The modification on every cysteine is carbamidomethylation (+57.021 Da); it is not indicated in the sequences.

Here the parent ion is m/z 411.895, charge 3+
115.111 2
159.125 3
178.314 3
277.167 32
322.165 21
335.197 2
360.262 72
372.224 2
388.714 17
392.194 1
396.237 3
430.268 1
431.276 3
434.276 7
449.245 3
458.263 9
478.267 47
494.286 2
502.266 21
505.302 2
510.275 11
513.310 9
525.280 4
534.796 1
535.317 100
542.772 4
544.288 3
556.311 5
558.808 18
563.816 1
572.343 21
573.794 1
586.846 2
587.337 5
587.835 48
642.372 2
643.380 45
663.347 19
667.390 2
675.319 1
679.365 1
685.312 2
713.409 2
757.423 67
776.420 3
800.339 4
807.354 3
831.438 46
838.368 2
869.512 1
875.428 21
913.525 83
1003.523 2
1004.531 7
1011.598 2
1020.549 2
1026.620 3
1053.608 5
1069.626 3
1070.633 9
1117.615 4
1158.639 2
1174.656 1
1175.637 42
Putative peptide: TIKDPANRRY
P(correct): 99%
Modifications: none | Formula: C53H88N18O16 | Calculated mass: 1232.6626 Da | Share of listed intensity explained: 68% | Bond coverage: 9 of 9 | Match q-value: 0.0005 | Protein: Lysosomal alpha-glucosidase (GAA, P10253) | Location: 182-191 | Measured neutral mass: 1232.663 Da | Order taken from the database: none
Matched peaks: [(494.286, "y3"), (679.365, "y5"), (776.420, "y6"), (388.714, "y6²⁺"), (510.275, "y8²⁺"), (322.165, "z2"), (478.267, "z3"), (663.347, "z5"), (875.428, "z7"), (1003.523, "z8"), (502.266, "z8²⁺"), (558.808, "z9²⁺"), (458.263, "b4"), (360.262, "c3"), (572.343, "c5"), (643.380, "c6"), (757.423, "c7"), (913.525, "c8"), (1069.626, "c9"), (535.317, "c9²⁺"), (1004.531, "z8+H"), (1117.615, "z9+H"), (642.372, "c6-H"), (430.268, "a4")]

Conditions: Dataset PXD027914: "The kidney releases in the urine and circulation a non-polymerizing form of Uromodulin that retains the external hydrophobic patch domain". Material from Homo sapiens was analysed. Conditions of this sample: method: Orbitrap Fusion Lumos, chymotrypsin digest, EThcD. Cleaved with chymotrypsin. Acquired with EThcD fragmentation.